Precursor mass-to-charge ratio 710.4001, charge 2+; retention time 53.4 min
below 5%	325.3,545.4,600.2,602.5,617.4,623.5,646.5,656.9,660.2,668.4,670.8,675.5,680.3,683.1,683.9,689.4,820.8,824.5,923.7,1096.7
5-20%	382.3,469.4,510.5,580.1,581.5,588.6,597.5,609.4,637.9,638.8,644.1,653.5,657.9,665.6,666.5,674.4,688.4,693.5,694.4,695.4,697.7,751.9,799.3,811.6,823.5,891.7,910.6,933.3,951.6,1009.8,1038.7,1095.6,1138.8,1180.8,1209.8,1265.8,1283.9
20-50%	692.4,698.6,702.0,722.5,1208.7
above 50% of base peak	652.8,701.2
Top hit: DR[Label:13C(6)15N(4)]EVVITQSGIGK[Label:13C(6)15N(2)] [very high, 99%]
Chemical formula: C47[13C]12H104N12[15N]6O21
Mass error: +0.6 ppm
Intensity explained: 60%
Bonds covered: 12 of 12
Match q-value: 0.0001
Protein match: 5'-methylthioadenosine/S-adenosylhomocysteine nucleosidase (mtnN, A6QHE1)
Location: 39-51
Precursor neutral mass: 1418.786 Da
Residues the ladder does not order: none
Ions assigned: 652.8 y12++, 701.2 p-H2O++, 698.6 y7, 1208.7 b11, 722.5 b6, 1095.6 b10, 609.4 b5, 811.6 y8, 951.6 b8, 823.5 b7, 644.1 y12-H2O++, 1038.7 b9, 510.5 b4, 469.4 y5, 1209.8 b11 13C, 1180.8 a11, 1265.8 b12, 1009.8 y10, 597.5 y6, 910.6 y9, 382.3 y4, 1138.8 y11, 581.5 a5, 923.7 a8, 824.5 b7 13C, 1096.7 b10 13C, 325.3 y3

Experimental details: The analysed material came from Staphylococcus aureus subsp. aureus str. Newman. Peptides were produced with trypsin as the protease. The peptide ions were fragmented by CID. Fragment tolerance: 0.5 m/z.